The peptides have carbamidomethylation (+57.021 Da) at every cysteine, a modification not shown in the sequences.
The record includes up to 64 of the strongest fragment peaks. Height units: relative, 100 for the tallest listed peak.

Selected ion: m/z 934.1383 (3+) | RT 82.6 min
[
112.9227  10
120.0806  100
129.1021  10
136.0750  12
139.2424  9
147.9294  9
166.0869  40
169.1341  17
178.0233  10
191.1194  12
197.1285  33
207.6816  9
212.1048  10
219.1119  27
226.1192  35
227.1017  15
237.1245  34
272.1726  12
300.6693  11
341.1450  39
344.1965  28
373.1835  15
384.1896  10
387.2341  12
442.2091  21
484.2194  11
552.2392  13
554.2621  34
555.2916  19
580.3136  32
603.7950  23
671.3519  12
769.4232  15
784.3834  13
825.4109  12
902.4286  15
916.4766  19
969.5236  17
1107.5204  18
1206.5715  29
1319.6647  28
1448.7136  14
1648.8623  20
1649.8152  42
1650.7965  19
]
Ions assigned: 166.0869 [y1 +F], 237.1245 [y2 +A], 384.1896 [y3 +F], 580.3136 [y5 +PV], 1107.5204 [b10], 554.2621 [b10^2], 1206.5715 [b11 +V], 603.7950 [b11^2], 1319.6647 [b12 +L], 1448.7136 [b13 +E], 219.1119 [y2-H2O], 344.1965 [int(PVF)], 120.0806 [F immonium]
Peptide matches:
1. VHQVANSQDQVLEAEPQFSLPVFAF | 90%
Modifications: none; Share of listed intensity explained: 44%; Source protein: eEF1A lysine and N-terminal methyltransferase (METTL13, Q8N6R0); Termini: one end was not made by the enzyme; Order taken from the database: V1-Q10, A14-L20, P21-V22

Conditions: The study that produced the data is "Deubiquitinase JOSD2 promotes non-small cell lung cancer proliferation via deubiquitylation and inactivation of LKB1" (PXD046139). Organism(s): Homo sapiens. Sample conditions: material: cell lysate affinity pull-down. Proteolytic enzyme: trypsin. Spectra from Q Exactive Plus, fragmentation method HCD.